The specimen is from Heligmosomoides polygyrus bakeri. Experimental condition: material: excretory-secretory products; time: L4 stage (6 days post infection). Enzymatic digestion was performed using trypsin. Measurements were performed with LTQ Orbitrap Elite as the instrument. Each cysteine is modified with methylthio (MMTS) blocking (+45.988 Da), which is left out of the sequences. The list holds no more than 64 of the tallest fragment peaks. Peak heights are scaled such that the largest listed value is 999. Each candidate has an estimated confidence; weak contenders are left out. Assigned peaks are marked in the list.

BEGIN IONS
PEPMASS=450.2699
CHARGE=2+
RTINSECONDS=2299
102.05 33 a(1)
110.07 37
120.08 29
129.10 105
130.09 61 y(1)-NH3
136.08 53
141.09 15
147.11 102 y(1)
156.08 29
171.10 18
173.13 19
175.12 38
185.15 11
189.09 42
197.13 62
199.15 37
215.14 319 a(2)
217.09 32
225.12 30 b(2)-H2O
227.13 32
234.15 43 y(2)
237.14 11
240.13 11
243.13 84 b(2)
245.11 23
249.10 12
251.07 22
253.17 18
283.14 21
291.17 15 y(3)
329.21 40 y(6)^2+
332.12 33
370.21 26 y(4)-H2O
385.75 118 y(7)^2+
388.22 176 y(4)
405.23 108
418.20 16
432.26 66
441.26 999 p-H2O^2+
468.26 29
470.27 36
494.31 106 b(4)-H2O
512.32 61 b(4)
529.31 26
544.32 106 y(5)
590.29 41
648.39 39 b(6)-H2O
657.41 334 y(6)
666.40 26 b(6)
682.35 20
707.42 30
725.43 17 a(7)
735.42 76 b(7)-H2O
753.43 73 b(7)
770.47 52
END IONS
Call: ELLRPGSK (prob. 99%)
Modified residues: none | Elemental formula: C39H70N12O12 | Theoretical neutral mass: 898.5236 Da | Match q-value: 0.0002 | Species: Heligmosomoides polygyrus | Order not shown by the fragments: none